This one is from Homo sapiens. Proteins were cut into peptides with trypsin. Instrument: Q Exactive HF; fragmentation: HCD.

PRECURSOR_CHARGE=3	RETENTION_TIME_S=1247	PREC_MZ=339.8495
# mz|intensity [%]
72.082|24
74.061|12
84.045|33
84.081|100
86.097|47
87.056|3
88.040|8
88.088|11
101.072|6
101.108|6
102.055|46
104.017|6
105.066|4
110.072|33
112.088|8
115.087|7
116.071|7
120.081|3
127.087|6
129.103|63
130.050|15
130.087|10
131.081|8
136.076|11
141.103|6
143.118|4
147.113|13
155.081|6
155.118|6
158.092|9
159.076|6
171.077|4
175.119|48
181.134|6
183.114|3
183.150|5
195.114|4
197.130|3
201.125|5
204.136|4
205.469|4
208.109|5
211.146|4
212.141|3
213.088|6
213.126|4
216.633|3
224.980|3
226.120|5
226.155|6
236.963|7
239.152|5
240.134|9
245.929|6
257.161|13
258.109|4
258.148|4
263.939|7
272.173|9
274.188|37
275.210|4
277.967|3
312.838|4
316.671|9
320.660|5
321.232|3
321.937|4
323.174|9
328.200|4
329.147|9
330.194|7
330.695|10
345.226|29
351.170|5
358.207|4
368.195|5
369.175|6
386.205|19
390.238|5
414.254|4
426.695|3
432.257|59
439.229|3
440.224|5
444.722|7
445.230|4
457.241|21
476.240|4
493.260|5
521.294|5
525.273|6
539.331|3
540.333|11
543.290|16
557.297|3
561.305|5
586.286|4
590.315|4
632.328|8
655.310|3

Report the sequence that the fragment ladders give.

Precursor m/z 339.8495, charge 3+, neutral mass 1016.527 Da.

y-ion ladder, read starting at the C-terminus, from H2O plus a proton (19.018):
y1 175.119: +156.101 = R
y2 274.188: +99.069 = V
y3 345.226: +71.038 = A
y4 432.257: +87.031 = S
y5 561.305: +129.048 = E
From the last y ion up to MH+: 456.23 = a gap (residues unknown)

Reading from the N-terminal end, the b series starts at a proton (1.007):
b2 257.161: +256.154 = maybe K + Q; order not shown
b3 386.205: +129.044 = E
b4 457.241: +71.036 = A
b5 586.286: +129.045 = E

The steps fix [256.154 Da]EAESAVR, where a mass stands for residues that they leave open.

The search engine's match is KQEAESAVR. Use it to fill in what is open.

KQ accounts for the 256.154 gap (calc. 256.154).
Its calculated mass is 1016.525 Da, and the precursor gives 1016.527.

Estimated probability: 99%
Ion assignments: y1 at 175.119 | y2 at 274.188 | y3 at 345.226 | y4 at 432.257 | y4(2+) at 216.633 | y5 at 561.305 | y6(2+) at 316.671 | b2 at 257.161 | b3 at 386.205 | b4 at 457.241 | b5 at 586.286 | y1-17 at 158.092 | y3-17 at 328.200 | y5-18 at 543.290 | b2-18 at 239.152 | b2-17 at 240.134 | b2-18(2+) at 120.081 | b3-18 at 368.195 | b3-17 at 369.175 | b4-18 at 439.229 | b6-18 at 655.310 | a1 at 101.108 | a3 at 358.207 | SAV internal at 258.148 | QEA internal at 329.147 | immonium V at 72.082 | immonium E-18 at 84.045 | immonium K-17 at 84.081 | immonium Q at 101.072 | immonium E at 102.055 | immonium R-17 at 112.088